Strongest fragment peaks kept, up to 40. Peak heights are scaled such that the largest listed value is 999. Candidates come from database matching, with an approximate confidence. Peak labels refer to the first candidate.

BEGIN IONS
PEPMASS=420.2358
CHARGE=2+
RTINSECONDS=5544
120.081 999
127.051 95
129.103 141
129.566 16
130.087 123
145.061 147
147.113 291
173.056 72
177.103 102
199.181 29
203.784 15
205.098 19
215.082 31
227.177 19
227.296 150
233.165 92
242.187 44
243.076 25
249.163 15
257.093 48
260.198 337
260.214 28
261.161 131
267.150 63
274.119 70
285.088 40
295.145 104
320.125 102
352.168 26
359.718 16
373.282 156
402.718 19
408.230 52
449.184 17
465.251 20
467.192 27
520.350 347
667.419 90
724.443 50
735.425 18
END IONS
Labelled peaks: 147.113 = y1 | 260.198 = y2 | 373.282 = y3 | 520.350 = y4 | 667.419 = y5 | 724.443 = y6 | 173.056 = b2 | 320.125 = b3 | 467.192 = b4 | 129.103 = y1-H2O | 130.087 = y1-NH3 | 242.187 = y2-H2O | 449.184 = b4-H2O | 145.061 = a2 | 177.103 = int. GF-CO | 199.181 = int. IL-CO | 205.098 = int. GF | 227.177 = int. IL | 233.165 = int. FI-CO | 261.161 = int. FI | 267.150 = int. FF-CO | 295.145 = int. FF | 352.168 = int. GFF | 408.230 = int. FFI | 465.251 = int. GFFI | 120.081 = immonium F
Putative peptide: DGFFILK - 0.99
Monoisotopic mass: 838.4589 Da; Precursor mass error: -2.2 ppm; Cleavages seen: 6 of 6; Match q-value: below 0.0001; Precursor neutral mass: 838.457 Da

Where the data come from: The sample was taken from Arabidopsis thaliana. Sample details: strain: Col-0; material: seedlings, 7-day-old; extract: streptavidin pull-down of biotinylated proteins, on-bead trypsin digest. Proteolysis: trypsin. How were the spectra acquired? On Orbitrap Exploris 480, using HCD.